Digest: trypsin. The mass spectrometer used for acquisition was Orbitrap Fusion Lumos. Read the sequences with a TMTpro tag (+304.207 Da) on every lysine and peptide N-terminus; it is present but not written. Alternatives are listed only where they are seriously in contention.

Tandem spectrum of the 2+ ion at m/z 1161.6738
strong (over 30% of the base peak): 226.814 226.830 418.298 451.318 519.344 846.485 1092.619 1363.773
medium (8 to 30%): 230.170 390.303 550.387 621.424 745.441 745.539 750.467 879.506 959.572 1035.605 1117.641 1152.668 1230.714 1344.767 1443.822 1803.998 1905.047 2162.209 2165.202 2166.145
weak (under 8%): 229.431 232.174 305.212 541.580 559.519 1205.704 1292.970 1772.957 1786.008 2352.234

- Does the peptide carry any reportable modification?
  No reportable modification.

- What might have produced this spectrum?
  LTPETIGTLGGVEEAVK (99%)

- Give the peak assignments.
  y1 451.318, y2 550.387, y3 621.424, y4 750.467, y5 879.506, y7 1035.605, y8 1092.619, y9 1205.704, y11 1363.773, y15 1803.998, y16 1905.047, b1 418.298, b2 519.344, b4 745.441, b5 846.485, b6 959.572, b8 1117.641, b9 1230.714, b11 1344.767, b12 1443.822, b15 1772.957, a1 390.303, precursor-H2O 2+ 1152.668, whole tag 305.212

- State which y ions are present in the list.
  y1, y2, y3, y4, y5, y7, y8, y9, y11, y15 and y16.

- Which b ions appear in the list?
  b1, b2, b4, b5, b6, b8, b9, b11, b12 and b15.